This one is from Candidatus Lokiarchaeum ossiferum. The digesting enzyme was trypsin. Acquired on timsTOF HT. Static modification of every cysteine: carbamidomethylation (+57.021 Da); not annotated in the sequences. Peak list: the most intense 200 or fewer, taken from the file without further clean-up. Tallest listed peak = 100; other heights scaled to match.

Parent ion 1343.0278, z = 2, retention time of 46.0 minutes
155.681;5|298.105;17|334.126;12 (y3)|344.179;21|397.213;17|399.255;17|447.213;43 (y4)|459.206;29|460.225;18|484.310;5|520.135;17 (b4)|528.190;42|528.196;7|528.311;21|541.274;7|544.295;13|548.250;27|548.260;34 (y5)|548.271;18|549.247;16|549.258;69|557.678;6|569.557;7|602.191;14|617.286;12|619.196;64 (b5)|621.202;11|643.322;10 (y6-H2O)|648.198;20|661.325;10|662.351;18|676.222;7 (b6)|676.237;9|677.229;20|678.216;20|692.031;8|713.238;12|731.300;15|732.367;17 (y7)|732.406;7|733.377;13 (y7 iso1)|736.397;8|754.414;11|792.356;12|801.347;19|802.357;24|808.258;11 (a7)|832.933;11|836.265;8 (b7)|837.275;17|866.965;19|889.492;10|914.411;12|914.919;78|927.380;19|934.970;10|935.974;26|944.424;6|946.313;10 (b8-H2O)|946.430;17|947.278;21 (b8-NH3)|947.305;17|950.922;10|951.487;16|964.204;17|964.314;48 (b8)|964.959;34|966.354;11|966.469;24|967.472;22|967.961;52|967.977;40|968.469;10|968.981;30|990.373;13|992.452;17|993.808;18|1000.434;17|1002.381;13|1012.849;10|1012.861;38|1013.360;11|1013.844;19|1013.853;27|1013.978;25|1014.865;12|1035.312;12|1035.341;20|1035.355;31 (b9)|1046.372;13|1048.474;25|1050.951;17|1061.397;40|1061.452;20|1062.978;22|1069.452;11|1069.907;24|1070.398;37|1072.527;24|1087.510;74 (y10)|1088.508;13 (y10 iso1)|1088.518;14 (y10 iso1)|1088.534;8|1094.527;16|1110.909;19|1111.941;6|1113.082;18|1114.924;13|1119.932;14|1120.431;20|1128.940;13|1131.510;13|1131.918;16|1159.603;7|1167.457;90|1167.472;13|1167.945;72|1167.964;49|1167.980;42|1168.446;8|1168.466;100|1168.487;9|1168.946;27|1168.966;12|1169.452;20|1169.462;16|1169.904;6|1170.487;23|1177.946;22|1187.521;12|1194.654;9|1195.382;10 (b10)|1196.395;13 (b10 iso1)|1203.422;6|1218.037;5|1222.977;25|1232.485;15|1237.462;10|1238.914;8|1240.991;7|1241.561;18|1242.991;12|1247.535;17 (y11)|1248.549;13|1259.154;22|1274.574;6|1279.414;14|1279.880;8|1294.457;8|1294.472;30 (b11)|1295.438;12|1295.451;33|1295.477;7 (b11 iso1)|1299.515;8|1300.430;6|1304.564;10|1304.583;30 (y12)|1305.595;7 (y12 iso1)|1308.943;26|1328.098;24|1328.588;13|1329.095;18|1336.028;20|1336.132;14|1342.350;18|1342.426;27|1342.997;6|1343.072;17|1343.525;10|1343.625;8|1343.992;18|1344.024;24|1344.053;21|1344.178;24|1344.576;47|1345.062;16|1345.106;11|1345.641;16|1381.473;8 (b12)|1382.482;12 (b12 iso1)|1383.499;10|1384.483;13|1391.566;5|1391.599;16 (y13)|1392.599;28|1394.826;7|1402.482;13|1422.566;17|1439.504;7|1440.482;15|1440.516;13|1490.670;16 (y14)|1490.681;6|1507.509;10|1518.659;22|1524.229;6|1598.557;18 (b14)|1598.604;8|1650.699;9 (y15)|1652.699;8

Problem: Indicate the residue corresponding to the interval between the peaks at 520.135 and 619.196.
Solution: Observed difference: 99.061. Matching residue: valine (V). Residue mass: 99.068.

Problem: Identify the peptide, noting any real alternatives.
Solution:
1) EDDCVGCQACVSGCPEEAITIEDA: very high

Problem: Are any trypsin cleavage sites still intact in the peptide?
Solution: It has none.